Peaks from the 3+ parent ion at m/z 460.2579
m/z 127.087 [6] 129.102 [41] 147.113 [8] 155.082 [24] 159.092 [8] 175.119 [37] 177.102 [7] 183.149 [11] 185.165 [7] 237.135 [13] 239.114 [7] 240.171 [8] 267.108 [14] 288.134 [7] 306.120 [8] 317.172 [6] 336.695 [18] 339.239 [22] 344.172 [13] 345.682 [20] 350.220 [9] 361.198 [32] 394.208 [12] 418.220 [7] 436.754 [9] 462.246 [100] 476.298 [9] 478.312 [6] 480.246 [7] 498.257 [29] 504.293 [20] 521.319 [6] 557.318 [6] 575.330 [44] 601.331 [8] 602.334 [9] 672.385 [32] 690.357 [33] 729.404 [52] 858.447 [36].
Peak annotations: 175.119 = y_1 +R; 361.198 = y_2 +W; 462.246 = y_3 +T; 575.330 = y_4 +L; 672.385 = y_5 +P; 336.695 = y_5++; 729.404 = y_6 +G; 858.447 = y_7 +E; 498.257 = y_8++ +H; 521.319 = b_4; 344.172 = y_2-NH3; 557.318 = y_4-H2O; 504.293 = b_4-NH3; 317.172 = b_5-NH3++; 690.357 = b_6-NH3; 345.682 = b_6-NH3++; 394.208 = b_7-NH3++; 127.087 = internal-GP-CO; 155.082 = internal-GP; 237.135 = internal-VH; 239.114 = internal-HE-CO; 267.108 = internal-HE; 288.134 = internal-TW; 350.220 = internal-LVH; 159.092 = W immonium
Proposed sequence: [+43.0058]-KLVHEGPLTWR
Certainty: high
Monoisotopic mass: 1377.7517 Da
Precursor mass error: +0.1 ppm
Protein's organism: Homo sapiens
Observed mass: 1377.752 Da
Order taken from the database: K1-V3

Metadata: The sample material stems from Homo sapiens. Experimental condition: clinical group: histologically normal; time: adult; material: CD4+ T cells; extract: basic reversed-phase peptide fractionation; method: basic reversed-phase fractionation, LTQ Orbitrap Elite; fraction: 20. The proteins were cleaved with trypsin. Fragmentation: HCD.